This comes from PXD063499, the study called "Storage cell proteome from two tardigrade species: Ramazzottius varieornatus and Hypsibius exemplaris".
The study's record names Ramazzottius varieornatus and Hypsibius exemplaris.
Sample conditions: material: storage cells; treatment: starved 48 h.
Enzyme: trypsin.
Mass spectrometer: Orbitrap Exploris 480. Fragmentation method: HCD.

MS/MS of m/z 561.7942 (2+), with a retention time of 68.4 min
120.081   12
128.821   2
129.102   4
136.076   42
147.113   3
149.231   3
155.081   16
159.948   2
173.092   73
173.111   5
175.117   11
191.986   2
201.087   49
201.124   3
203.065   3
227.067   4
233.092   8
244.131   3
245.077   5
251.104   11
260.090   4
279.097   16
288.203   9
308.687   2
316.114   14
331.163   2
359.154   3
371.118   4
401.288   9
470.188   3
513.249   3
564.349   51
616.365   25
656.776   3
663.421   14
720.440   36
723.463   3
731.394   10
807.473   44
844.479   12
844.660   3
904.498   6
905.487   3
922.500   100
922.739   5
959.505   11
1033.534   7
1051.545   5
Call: AEDSGVYLLR (almost certain, 99%)
Modifications: none | Monoisotopic mass: 1121.5717 Da | Precursor error: +1.9 ppm | Bond coverage: 9 of 9 | Protein: Ig-like domain-containing protein (RvY_08838-1, A0A1D1V7D9) | Residues the ladder does not order: none
Matched peaks:
y8	922.500
a2	173.092
y4	564.349
b2	201.087
y7	807.473
imm(Y)	136.076
y6	720.440
b3	316.114
y5	663.421
y1	175.117
y3	401.288
y2	288.203
y9-18	1033.534
y8-18	904.498
y9	1051.545
internal ED	245.077
internal DSG	260.090
internal ED-18	227.067
internal DS	203.065
internal SGV	244.131
internal DSGV	359.154
Likely co-fragmented peptide: YDLDPTASIK, charge 2, m/z 561.79; its peaks: y1 147.113, b2 279.097, y6 616.365, y7 731.394, y8 844.479, y9 959.505